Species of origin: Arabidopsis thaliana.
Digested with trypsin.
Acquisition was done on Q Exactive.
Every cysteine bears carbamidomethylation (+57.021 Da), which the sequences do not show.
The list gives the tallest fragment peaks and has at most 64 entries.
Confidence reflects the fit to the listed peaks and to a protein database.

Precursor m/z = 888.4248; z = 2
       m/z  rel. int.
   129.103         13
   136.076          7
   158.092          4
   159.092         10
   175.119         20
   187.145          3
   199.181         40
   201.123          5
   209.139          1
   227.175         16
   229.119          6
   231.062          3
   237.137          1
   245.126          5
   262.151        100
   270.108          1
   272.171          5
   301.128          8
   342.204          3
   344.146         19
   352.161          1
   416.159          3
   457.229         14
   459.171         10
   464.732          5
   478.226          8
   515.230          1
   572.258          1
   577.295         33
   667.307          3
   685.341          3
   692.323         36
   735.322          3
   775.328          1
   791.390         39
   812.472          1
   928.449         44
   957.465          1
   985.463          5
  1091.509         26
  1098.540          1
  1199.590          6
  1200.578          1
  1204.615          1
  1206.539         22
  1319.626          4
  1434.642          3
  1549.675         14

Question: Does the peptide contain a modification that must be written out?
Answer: No, nothing to report.

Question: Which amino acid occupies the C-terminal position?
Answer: It is arginine (R).

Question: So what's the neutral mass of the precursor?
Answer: 1774.835 Da. Working: subtract the proton mass 1.00728 from the m/z, then multiply by 2.

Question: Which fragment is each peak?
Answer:
ion	m/z
y1 +R	175.119
y2 +S	262.151
y4 +TD	478.226
y5 +V	577.295
y6 +D	692.323
y7 +V	791.390
y8 +H	928.449
y8²⁺	464.732
y9 +Y	1091.509
y10 +D	1206.539
y11 +L	1319.626
y12 +D	1434.642
y13 +D	1549.675
b2 +LI	227.175
b3 +D	342.204
b4 +D	457.229
b6 +LD	685.341
b8 +YH	985.463
y1-NH3	158.092
y2-NH3	245.126
a2	199.181
a8	957.465
internal-VT	201.123
internal-ID	229.119
internal-DD	231.062
internal-YH	301.128
internal-IDD	344.146
internal-HVD	352.161
internal-DYH	416.159
internal-DDLD	459.171
Y immonium	136.076

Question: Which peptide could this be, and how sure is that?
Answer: LIDDLDYHVDVTDSR
Estimated confidence: 0.99

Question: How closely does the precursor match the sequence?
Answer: The error is -1.3 ppm, given a calculated m/z of 888.4260.

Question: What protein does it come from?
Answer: Syntaxin-51 (SYP51, Q9SA23), residues 173 to 187; the same sequence is also encoded elsewhere (other genes: 1).

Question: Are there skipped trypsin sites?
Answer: None were missed.